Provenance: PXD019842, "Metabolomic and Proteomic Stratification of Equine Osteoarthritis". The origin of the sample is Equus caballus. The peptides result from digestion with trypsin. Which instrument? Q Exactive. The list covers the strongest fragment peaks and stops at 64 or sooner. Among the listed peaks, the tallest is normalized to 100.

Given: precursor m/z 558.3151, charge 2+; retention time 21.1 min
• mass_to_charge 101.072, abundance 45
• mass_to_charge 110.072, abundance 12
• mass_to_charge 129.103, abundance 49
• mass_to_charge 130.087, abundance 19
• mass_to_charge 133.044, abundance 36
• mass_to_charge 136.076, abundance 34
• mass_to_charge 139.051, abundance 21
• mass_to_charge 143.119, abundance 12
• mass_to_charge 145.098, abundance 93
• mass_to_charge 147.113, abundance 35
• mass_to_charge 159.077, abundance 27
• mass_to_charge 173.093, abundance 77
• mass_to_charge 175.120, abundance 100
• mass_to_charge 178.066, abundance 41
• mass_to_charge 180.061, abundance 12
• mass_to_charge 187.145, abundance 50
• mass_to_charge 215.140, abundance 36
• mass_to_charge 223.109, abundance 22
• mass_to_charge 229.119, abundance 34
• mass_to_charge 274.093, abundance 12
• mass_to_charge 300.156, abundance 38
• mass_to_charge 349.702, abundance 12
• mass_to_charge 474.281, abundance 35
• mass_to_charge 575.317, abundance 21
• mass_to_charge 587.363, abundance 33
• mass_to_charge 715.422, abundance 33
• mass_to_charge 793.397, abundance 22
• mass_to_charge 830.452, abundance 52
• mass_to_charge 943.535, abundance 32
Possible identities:
#1 TALDQINK[+57.0215]R (more likely than not)
Observed mass: 1114.616 Da
Assigned peaks:
• mass_to_charge 101.072, abundance 45, label imm. Q
• mass_to_charge 110.072, abundance 12, label unknown
• mass_to_charge 129.103, abundance 49, label unknown
• mass_to_charge 130.087, abundance 19, label unknown
• mass_to_charge 133.044, abundance 36, label unknown
• mass_to_charge 136.076, abundance 34, label unknown
• mass_to_charge 139.051, abundance 21, label unknown
• mass_to_charge 143.119, abundance 12, label unknown
• mass_to_charge 145.098, abundance 93, label a2+
• mass_to_charge 147.113, abundance 35, label unknown
• mass_to_charge 159.077, abundance 27, label unknown
• mass_to_charge 173.093, abundance 77, label b2+
• mass_to_charge 175.120, abundance 100, label y1+
• mass_to_charge 178.066, abundance 41, label unknown
• mass_to_charge 180.061, abundance 12, label unknown
• mass_to_charge 187.145, abundance 50, label unknown
• mass_to_charge 215.140, abundance 36, label unknown
• mass_to_charge 223.109, abundance 22, label unknown
• mass_to_charge 229.119, abundance 34, label int LD
• mass_to_charge 274.093, abundance 12, label unknown
• mass_to_charge 300.156, abundance 38, label int ALD
• mass_to_charge 349.702, abundance 12, label y5-NH3++
• mass_to_charge 474.281, abundance 35, label y3+
• mass_to_charge 575.317, abundance 21, label unknown
• mass_to_charge 587.363, abundance 33, label y4+
• mass_to_charge 715.422, abundance 33, label y5+
• mass_to_charge 793.397, abundance 22, label unknown
• mass_to_charge 830.452, abundance 52, label y6+
• mass_to_charge 943.535, abundance 32, label y7+